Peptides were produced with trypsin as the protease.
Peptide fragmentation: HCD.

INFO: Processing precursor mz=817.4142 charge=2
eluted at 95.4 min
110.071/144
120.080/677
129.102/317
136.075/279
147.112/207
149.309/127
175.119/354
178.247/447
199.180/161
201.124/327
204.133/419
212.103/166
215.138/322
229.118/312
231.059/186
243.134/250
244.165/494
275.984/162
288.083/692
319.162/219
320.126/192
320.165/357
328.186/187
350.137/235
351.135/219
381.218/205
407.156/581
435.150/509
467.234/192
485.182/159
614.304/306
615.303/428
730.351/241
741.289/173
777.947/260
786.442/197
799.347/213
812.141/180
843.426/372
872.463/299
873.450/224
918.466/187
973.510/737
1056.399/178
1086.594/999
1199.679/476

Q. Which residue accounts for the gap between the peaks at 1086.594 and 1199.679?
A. With a residue mass of 113.084, leucine or isoleucine (L/I) matches the gap of 113.085.

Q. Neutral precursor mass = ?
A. By the relation M = (m/z − 1.00728) × 2, M is 1632.814 Da.

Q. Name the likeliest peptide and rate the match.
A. DDGFILTSYLQHPK (99%)

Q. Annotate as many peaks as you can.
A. 110.071 (immonium H); 120.080 (immonium F); 129.102 (y1-H2O); 136.075 (immonium Y); 147.112 (y1); 215.138 (LT internal); 231.059 (b2); 244.165 (y2); 288.083 (b3); 320.126 (DGF internal); 407.156 (a4); 435.150 (b4); 872.463 (y7); 973.510 (y8); 1086.594 (y9); 1199.679 (y10)

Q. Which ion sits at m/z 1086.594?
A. That peak, m/z 1086.594, is y9: the last 9 residues (LTSYLQHPK), charge 1+.